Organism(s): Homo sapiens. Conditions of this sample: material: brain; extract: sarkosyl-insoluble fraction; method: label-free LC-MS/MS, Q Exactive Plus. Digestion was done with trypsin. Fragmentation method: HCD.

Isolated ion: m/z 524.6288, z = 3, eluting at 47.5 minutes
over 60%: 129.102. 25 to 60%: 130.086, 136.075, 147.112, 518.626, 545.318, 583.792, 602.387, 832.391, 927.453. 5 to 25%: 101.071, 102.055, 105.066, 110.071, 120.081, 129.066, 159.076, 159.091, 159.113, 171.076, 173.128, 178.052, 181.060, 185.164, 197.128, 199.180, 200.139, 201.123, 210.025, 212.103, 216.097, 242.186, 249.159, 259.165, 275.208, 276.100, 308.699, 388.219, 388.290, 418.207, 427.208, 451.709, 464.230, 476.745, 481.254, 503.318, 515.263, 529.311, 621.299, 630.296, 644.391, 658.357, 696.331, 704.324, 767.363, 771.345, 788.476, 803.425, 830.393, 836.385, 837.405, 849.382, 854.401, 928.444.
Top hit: QLERGEASVVDLKK [good]
PTMs: none | Matched intensity: 39% | Backbone bonds with an ion: 6 of 13 | Protein: Dual specificity calcium/calmodulin-dependent 3',5'-cyclic nucleotide phosphodiesterase 1C (PDE1C, Q14123) | Taxon: Homo sapiens | Stretches of unproven order: Q1-A7, S8-V9
Identified fragments:
129.102	y1-H2O
518.626	prec-H2O^3+
147.112	y1
583.792	b11-H2O^2+
602.387	y5
130.086	y1-NH3
101.071	a1
503.318	y4
427.208	b8-H2O^2+
696.331	b6-NH3
102.055	Imm-E
854.401	b8-NH3
388.290	y3
767.363	b7-NH3
275.208	y2
476.745	b9-H2O^2+
788.476	y7